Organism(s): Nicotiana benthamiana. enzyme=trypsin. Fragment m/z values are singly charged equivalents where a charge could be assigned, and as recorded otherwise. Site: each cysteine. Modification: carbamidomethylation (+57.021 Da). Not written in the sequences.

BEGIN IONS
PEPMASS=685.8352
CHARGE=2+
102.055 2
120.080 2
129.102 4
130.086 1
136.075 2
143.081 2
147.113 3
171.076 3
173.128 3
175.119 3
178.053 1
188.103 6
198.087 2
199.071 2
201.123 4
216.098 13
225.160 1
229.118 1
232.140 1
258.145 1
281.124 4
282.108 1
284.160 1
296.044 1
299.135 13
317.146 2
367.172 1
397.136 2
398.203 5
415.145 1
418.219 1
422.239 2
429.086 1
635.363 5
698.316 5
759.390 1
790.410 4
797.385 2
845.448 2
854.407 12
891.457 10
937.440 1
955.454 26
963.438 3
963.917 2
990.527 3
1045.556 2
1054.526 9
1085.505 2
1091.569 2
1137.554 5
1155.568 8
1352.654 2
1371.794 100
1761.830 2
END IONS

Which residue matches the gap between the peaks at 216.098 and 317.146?
Peak-to-peak difference 101.048; matches threonine (T), residue mass 101.048.

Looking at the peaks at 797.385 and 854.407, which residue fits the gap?
The gap comes to 57.022. The residue that fits is glycine (G), residue mass 57.021.

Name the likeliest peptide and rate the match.
NTTVTGVEM[+15.9949]FQK
Conf.: near certain, 99%
Lower-ranked matches: none

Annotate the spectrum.
immonium E at 102.055 | immonium F at 120.080 | y1-H2O at 129.102 | y1-NH3 at 130.086 | y1 at 147.113 | a2 at 188.103 | b2-H2O at 198.087 | b2-NH3 at 199.071 | b2 at 216.098 | y2-NH3 at 258.145 | b3-H2O at 299.135 | b3 at 317.146 | b4-H2O at 398.203 | y3 at 422.239 | y5 at 698.316 | y7-CH4SO at 790.410 | y6 at 797.385 | y7 at 854.407 | y8-CH4SO at 891.457 | y8-H2O at 937.440 | y8 at 955.454 | y9-CH4SO at 990.527 | y9 at 1054.526 | y10-CH4SO at 1091.569 | y10-H2O at 1137.554 | y10 at 1155.568